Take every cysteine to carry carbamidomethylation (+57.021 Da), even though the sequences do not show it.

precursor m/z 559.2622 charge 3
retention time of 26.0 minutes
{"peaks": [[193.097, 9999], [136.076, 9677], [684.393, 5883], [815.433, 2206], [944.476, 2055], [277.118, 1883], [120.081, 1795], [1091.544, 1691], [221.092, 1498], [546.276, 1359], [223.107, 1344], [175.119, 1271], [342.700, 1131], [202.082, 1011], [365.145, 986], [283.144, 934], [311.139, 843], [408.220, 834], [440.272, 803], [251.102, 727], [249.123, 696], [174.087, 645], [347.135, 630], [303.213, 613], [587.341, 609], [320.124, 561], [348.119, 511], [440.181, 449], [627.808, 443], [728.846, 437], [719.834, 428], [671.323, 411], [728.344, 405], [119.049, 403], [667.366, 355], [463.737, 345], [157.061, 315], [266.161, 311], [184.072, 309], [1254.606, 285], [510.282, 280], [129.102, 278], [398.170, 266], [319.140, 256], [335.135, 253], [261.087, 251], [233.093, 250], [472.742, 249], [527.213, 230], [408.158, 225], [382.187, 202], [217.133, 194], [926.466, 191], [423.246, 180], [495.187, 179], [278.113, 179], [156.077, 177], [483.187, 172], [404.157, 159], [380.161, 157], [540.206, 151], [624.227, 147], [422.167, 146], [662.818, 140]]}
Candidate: GYNSYFEMPFHKR
Match confidence: 99%
Modified residues: none
Theoretical neutral mass: 1674.7613 Da
Error: +2.1 ppm
Bonds covered: 11 of 12
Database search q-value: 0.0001
Neutral mass: 1674.765 Da
Marked peaks: 175.119 y1, 303.213 y2, 440.272 y3, 587.341 y4, 684.393 y5, 342.700 y5^2, 815.433 y6, 408.220 y6^2, 944.476 y7, 472.742 y7^2, 1091.544 y8, 546.276 y8^2, 1254.606 y9, 627.808 y9^2, 671.323 y10^2, 728.344 y11^2, 221.092 b2, 335.135 b3, 422.167 b4, 423.246 y3-NH3, 667.366 y5-NH3, 926.466 y7-H2O, 463.737 y7-H2O^2, 719.834 y11-NH3^2, 404.157 b4-H2O, 193.097 a2, 174.087 internal NS-CO, 184.072 internal NS-H2O, 202.082 internal NS, 223.107 internal SY-CO, 233.093 internal SY-H2O, 249.123 internal FE-CO, 251.102 internal SY, 266.161 internal HK, 277.118 internal FE, 278.113 internal YN, 283.144 internal YF-CO, 311.139 internal YF, 347.135 internal YNS-H2O, 365.145 internal YNS, 380.161 internal SYF-H2O, 382.187 internal PFH, 398.170 internal SYF, 408.158 internal FEM, 440.181 internal YFE, 510.282 internal PFHK, 527.213 internal SYFE, 120.081 immonium F, 136.076 immonium Y, 728.846 y11^2 M+1

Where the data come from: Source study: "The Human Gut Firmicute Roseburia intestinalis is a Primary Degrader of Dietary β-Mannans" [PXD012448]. Species: Roseburia intestinalis L1-82. The study asks how the gut Firmicute Roseburia intestinalis degrades dietary β-mannans. Cultures grown on YCFA with glucose or acetylated galactoglucomannan (AcGGM) as sole carbon source were compared by label-free proteomics of gel-fractionated proteins. Enzymatic digestion was performed using trypsin. For these measurements the instrument was Q Exactive and fragmentation was done by HCD.